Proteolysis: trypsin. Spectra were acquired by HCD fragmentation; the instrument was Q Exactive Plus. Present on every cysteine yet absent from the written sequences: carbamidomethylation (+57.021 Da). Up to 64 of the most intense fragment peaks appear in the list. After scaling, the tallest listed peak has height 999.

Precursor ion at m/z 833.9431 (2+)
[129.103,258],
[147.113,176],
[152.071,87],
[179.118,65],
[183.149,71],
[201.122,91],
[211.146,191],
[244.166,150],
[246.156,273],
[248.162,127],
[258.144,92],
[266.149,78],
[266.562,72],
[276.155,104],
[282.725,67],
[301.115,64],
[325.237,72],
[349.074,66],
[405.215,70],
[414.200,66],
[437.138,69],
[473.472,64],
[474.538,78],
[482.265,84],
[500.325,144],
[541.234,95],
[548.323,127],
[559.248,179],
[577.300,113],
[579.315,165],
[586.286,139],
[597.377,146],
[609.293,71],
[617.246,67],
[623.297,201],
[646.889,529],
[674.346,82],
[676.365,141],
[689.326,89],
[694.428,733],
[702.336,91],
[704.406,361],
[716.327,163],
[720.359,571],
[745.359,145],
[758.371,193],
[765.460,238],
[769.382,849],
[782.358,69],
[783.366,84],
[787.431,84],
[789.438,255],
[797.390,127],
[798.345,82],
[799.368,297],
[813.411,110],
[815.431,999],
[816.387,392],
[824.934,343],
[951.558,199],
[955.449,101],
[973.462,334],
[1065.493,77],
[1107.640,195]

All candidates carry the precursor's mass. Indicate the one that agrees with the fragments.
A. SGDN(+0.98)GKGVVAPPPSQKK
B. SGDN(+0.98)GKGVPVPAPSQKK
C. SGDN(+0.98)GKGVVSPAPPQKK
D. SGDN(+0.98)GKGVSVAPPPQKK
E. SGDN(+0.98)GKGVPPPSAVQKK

Final answer: D, SGDN(+0.98)GKGVSVAPPPQKK. Matching b and y ions: 7 for A, 7 for B, 10 for C, 12 for D and 7 for E.

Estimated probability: 0.99
Peak labels:
  129.103 y1-H2O
  147.113 y1
  258.144 int SVA
  266.149 int APP
  500.325 y4
  548.323 int PPPQK
  597.377 y5
  617.246 b7
  646.889 y13++
  694.428 y6
  704.406 y14++
  716.327 b8
  765.460 y7
  824.934 prec-H2O++
  951.558 y9
  955.449 b11-H2O
  973.462 b11
  1107.640 y11